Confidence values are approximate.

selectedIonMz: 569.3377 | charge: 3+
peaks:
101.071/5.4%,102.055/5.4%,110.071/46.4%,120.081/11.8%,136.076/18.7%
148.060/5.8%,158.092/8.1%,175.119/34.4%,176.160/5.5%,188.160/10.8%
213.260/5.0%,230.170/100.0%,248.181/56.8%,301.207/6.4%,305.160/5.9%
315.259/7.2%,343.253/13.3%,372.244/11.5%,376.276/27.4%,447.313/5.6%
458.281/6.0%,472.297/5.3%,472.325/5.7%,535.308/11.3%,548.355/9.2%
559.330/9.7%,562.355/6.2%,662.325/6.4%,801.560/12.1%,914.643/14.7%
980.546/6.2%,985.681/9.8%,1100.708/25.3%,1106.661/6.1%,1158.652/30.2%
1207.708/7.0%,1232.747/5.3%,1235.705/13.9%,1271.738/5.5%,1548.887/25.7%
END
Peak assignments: y1 +R (175.12); y4 +LLF (548.36); b1 +(tmt)-L (343.25); b2 +D (458.28); b6 (1158.65); b7 +L (1271.74); y1-NH3 (158.09); y2-NH3 (305.16); a1 (315.26); F immonium (120.08); tag ion (230.17)
Candidates, best first:
1) (tmt)-LDK(tmt)NNDLLFR [50%]
2) (tmt)-IDK(tmt)NNDLLFR [50%]
Neutral mass: 1704.991 Da

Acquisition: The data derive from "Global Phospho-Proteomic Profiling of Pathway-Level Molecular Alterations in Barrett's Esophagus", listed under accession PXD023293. Sample source (organism): Homo sapiens. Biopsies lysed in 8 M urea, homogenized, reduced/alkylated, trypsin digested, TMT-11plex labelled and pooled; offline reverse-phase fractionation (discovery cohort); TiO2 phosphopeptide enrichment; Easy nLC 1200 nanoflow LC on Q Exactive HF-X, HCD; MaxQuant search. Conditions of this sample: material: esophageal biopsy; multiplexed: Barrett's esophagus, paired adjacent normal and non-Barrett's control biopsies. The sample was digested using trypsin. Data acquired on Q Exactive HF-X. Fragments with a clear isotope pattern were recalculated as singly charged ions.